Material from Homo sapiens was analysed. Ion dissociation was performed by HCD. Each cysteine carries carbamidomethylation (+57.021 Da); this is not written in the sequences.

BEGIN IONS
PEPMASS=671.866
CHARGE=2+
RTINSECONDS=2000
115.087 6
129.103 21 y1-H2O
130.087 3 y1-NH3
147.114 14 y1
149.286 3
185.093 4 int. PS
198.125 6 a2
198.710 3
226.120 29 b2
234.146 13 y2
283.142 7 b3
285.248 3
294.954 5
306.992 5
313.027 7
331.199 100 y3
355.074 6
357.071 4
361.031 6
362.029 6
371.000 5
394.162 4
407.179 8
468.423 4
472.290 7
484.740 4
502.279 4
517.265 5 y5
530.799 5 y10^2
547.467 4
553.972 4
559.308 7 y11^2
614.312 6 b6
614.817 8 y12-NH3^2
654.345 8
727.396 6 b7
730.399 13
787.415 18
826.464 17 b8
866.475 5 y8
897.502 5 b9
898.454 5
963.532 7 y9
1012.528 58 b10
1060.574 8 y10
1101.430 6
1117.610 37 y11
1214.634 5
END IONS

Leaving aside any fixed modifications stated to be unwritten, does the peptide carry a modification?
None to report.

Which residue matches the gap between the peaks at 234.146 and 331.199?
The two peaks differ by 97.053; this matches proline (P), residue mass 97.053.

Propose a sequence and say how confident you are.
PQGPPHLVADPSK (0.99)

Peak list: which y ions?
y1, y2, y3, y5, y8, y9, y10 and y11.